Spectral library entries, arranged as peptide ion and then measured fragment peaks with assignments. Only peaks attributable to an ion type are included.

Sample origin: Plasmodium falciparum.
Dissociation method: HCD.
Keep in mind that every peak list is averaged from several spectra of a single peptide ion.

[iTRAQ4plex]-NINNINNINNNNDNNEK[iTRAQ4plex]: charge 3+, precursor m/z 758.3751
145.109(32.9) = whole tag
200.140(19.3) = internal IN-28
201.099(10.2) = internal NN-28
202.083(9.3) = internal ND-28
216.099(8.8) = internal NE-28
228.136(25.0) = internal IN
229.094(60.0) = internal NN
230.079(20.8) = internal ND
244.094(8.3) = internal NE
259.153(36.4) = b1
291.216(100.0) = y1
342.179(15.4) = internal INN
343.138(10.1) = internal NNN
372.238(27.6) = b2
402.249(21.6) = y2-18
420.260(25.2) = y2
534.303(23.9) = y3
583.300(9.9) = b4-17
631.320(13.4) = y4-17
648.347(40.1) = y4
685.416(12.1) = a5
713.411(65.7) = b5
763.376(26.5) = y5
860.392(12.0) = y6-17
877.417(21.9) = y6
924.473(18.6) = b7-17
974.431(8.8) = y7-17
991.464(15.1) = y7
1088.474(9.3) = y8-17
1105.503(12.0) = y8
1202.523(19.9) = y9-17
1219.550(18.7) = y9
ID confidence: confident, 99%

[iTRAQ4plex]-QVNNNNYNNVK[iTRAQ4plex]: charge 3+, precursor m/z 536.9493
136.076(68.2) = imm Y
145.109(24.7) = whole tag
229.094(24.8) = internal NN
245.174(4.1) = a1
250.120(4.4) = internal NY-28
273.170(27.5) = b1
278.115(6.3) = internal NY
291.217(100.0) = y1
372.239(28.0) = b2
390.286(30.4) = y2
486.283(27.2) = b3
487.300(7.8) = y3-17
504.330(26.2) = y3
600.326(29.1) = b4
601.346(15.3) = y4-17
618.374(31.3) = y4
697.346(5.4) = b5-17
714.371(22.0) = b5
781.438(7.6) = y5
811.388(11.1) = b6-17
828.414(21.7) = b6
ID confidence: confident, 99%

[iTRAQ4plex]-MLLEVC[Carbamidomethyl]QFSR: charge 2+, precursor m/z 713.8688
133.043(14.8) = imm C(cam)
145.108(76.0) = whole tag
158.092(14.3) = y1-17
175.119(33.6) = y1
199.180(6.6) = internal LL-28
227.175(7.7) = internal LL
243.134(9.8) = internal LE
248.154(26.6) = a1
260.106(6.1) = internal VC[Carbamidomethyl]
262.151(12.0) = y2
276.150(50.9) = b1
289.096(19.8) = internal C[Carbamidomethyl]Q
356.218(7.1) = internal LLE
361.239(8.8) = a2
389.234(51.7) = b2
392.193(9.2) = y3-17
409.220(15.6) = y3
436.165(10.2) = internal C[Carbamidomethyl]QF
474.323(22.0) = a3
502.318(48.0) = b3
519.267(4.2) = y4-18
520.252(7.2) = y4-17
537.278(20.3) = y4
603.366(10.5) = a4
631.361(92.4) = b4
680.282(12.6) = y5-17
697.309(59.7) = y5
730.429(24.4) = b5
779.357(4.1) = y6-17
796.378(91.6) = y6
890.459(6.3) = b6
907.408(9.9) = y7-18
925.420(100.0) = y7
1038.504(77.4) = y8
1151.588(68.8) = y9
ID confidence: confident, 99%

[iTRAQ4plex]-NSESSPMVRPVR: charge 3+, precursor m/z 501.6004
145.109(35.5) = whole tag
175.119(23.6) = y1
259.152(10.3) = b1
371.241(36.5) = y3
419.242(17.5) = y7-17^2
427.755(20.0) = y7^2
471.270(11.7) = y8^2
475.228(23.1) = b3
495.597(19.3) = precursor-18^3
495.926(29.5) = precursor-17^3
510.315(25.3) = y4-17
514.787(59.7) = y9^2
544.248(21.3) = b4-18
562.260(13.9) = b4
579.309(23.4) = y10^2
609.384(44.5) = y5-17
622.825(100.0) = y11^2
631.280(30.8) = b5-18
649.287(18.5) = b5
664.842(18.7) = b11^2
740.425(25.0) = y6-17
837.477(33.6) = y7-17
ID confidence: confident, 99%

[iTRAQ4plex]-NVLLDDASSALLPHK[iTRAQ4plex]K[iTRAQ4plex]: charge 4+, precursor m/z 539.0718
145.109(9.0) = whole tag
159.077(2.6) = internal AS
235.119(5.9) = internal PH
259.152(12.5) = b1
282.210(3.5) = y2^2
291.215(21.5) = y1
330.226(4.8) = a2
350.740(27.0) = y3^2
358.221(22.4) = b2
399.266(100.0) = y4^2
443.310(10.8) = a3
455.808(19.9) = y5^2
471.305(36.7) = b3
512.350(16.0) = y6^2
547.868(18.2) = y7^2
563.412(23.9) = y2
582.382(2.4) = y8-18^2
584.390(22.3) = b4
591.385(24.0) = y8^2
634.901(25.1) = y9^2
670.422(4.1) = y10^2
699.417(17.2) = b5
700.473(8.6) = y3
797.525(43.0) = y4
814.444(34.3) = b6
885.481(6.0) = b7
910.608(3.0) = y5
ID confidence: confident, 99%